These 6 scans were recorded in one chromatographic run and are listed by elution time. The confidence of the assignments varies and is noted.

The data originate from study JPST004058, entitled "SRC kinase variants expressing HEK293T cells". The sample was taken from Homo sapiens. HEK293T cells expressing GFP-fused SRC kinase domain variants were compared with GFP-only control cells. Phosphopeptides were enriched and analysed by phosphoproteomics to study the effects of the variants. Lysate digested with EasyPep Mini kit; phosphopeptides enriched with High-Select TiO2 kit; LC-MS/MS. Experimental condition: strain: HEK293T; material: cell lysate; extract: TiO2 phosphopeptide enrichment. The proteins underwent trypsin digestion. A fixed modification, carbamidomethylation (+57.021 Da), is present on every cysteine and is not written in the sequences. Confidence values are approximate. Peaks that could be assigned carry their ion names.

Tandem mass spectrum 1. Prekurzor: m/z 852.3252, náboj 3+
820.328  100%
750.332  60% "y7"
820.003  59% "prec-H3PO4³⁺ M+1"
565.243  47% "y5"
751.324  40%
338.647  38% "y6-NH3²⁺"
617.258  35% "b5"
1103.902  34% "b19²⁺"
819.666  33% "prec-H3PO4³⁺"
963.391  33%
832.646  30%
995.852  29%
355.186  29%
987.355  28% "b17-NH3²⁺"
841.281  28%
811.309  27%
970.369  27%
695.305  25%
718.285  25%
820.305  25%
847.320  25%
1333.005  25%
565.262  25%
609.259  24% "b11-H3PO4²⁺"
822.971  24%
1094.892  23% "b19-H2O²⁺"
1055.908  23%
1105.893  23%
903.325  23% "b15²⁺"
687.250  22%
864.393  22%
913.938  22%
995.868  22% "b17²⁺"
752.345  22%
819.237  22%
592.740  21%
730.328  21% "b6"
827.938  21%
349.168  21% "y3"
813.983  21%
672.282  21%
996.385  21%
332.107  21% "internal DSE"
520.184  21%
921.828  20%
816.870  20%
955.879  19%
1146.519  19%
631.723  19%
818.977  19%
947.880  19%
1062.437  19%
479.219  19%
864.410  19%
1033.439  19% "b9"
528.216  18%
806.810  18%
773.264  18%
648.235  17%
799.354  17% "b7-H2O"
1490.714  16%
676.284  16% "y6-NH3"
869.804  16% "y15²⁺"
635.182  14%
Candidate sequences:
1. ERDSELSDTDS[Phospho]GCCLGQSESDK | 0.65
2. ERDSELS[Phospho]DTDSGCCLGQSESDK | 0.10
3. ERDSELSDT[Phospho]DSGCCLGQSESDK | 0.10
Localization is not certain.
Neutral mass: 2553.954 Da

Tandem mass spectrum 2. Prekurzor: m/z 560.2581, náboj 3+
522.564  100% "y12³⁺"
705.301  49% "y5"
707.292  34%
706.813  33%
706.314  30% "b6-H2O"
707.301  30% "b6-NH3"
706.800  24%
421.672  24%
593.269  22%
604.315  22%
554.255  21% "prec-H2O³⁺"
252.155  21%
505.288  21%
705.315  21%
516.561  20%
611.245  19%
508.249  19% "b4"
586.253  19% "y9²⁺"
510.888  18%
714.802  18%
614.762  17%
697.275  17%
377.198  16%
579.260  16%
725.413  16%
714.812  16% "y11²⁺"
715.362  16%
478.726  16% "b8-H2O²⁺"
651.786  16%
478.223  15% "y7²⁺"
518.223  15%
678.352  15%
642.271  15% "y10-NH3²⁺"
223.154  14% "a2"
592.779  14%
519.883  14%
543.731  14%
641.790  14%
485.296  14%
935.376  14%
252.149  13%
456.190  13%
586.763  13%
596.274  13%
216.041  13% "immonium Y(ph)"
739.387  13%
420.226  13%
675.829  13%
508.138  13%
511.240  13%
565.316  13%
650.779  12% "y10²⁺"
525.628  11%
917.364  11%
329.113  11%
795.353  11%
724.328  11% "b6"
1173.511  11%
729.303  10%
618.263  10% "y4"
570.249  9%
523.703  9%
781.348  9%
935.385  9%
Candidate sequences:
1. IHQESELHSY[Phospho]LSR | 0.99
Calculated mass: 1677.7512 Da; Mass error: +0.8 ppm; Matched intensity: 34%; Bond coverage: 7 of 12; Neutral mass: 1677.752 Da; Order taken from the database: S5-E6, L7-H8, Y10-R13

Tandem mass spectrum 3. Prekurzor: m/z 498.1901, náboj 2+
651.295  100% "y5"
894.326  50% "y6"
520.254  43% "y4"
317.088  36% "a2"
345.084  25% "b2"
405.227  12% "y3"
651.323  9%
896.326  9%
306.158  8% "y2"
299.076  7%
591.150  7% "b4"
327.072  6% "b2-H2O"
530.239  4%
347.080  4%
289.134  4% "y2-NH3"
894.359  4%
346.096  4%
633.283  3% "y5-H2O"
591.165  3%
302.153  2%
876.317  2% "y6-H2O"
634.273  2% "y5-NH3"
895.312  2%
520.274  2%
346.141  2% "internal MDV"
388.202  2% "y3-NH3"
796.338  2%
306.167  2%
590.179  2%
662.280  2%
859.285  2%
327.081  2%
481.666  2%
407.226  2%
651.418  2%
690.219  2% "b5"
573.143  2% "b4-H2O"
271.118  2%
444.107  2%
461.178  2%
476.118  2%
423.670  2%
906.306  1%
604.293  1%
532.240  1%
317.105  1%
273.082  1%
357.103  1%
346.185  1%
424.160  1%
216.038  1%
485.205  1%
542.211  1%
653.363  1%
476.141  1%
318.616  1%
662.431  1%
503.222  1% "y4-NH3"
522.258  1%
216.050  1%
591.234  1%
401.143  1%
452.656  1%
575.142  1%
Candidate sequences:
1. TY[Phospho]MDVMR | 0.99
Calculated mass: 994.3653 Da; Mass error: +0.3 ppm; Matched intensity: 75%; Bond coverage: 5 of 6; Neutral mass: 994.366 Da; Order taken from the database: M6-R7

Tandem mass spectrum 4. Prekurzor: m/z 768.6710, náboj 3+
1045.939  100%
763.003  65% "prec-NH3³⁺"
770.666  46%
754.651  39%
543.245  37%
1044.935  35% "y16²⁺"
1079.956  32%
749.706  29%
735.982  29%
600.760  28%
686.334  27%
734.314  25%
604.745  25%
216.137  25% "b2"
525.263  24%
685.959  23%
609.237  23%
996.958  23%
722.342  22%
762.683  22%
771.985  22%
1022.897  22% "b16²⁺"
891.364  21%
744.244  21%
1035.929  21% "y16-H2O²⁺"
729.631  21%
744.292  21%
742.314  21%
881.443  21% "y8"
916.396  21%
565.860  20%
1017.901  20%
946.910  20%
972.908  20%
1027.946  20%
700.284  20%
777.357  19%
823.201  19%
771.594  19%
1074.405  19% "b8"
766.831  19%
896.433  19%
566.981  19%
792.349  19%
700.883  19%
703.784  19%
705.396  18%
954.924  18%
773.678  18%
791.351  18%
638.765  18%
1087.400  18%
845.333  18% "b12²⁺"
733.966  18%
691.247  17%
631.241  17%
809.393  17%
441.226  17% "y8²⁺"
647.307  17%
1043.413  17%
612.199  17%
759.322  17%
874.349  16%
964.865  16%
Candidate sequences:
1. SKEEY[Phospho]QQTWYHEGPNSLK | 0.75
2. SKEEYQQTWY[Phospho]HEGPNSLK | 0.15
Localization is not certain.
Neutral mass: 2302.991 Da

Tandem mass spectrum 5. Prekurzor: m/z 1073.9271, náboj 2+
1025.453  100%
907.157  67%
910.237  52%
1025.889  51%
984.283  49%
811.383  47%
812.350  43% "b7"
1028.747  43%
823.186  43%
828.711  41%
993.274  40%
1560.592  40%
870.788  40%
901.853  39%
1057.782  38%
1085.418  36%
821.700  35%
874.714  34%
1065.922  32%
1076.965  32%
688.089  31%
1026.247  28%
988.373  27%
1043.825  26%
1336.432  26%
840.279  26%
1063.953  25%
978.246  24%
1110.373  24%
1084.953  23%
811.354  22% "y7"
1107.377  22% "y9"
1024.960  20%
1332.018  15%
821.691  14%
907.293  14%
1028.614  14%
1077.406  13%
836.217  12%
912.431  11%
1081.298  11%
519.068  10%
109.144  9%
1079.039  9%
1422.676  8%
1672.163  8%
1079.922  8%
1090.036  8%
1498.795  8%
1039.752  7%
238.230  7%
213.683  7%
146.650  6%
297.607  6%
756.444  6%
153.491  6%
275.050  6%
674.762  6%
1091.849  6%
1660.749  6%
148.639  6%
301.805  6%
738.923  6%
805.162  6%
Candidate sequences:
1. TMIVHDDVES[Phospho]EPAMTPS[Phospho]K | 0.35
2. TMIVHDDVES[Phospho]EPAMT[Phospho]PSK | 0.25
Localization is not certain.
Neutral mass: 2145.840 Da

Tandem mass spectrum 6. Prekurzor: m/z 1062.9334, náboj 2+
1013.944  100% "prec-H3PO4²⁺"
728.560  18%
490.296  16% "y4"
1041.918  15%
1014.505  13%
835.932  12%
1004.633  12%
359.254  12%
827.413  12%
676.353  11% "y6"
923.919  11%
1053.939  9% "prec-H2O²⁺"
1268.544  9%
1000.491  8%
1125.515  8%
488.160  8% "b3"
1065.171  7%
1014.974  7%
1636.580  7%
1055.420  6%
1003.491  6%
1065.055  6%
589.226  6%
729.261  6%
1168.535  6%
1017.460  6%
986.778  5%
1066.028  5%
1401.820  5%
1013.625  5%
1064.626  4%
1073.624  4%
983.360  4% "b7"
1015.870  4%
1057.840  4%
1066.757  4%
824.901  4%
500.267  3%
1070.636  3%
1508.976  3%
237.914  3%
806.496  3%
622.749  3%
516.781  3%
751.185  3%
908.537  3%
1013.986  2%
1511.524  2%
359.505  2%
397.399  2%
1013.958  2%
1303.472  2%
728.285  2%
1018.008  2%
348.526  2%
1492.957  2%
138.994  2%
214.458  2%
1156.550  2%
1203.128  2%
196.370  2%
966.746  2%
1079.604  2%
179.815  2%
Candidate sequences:
1. Y[Phospho]MLTHQELAS[Phospho]DGEIETK | 0.90
Calculated mass: 2123.8524 Da; Mass error: -0.1 ppm; Matched intensity: 33%; Bond coverage: 4 of 16; Neutral mass: 2123.852 Da; Order taken from the database: Y1-L3, T4-E7, L8-D11, G12-E13, I14-K17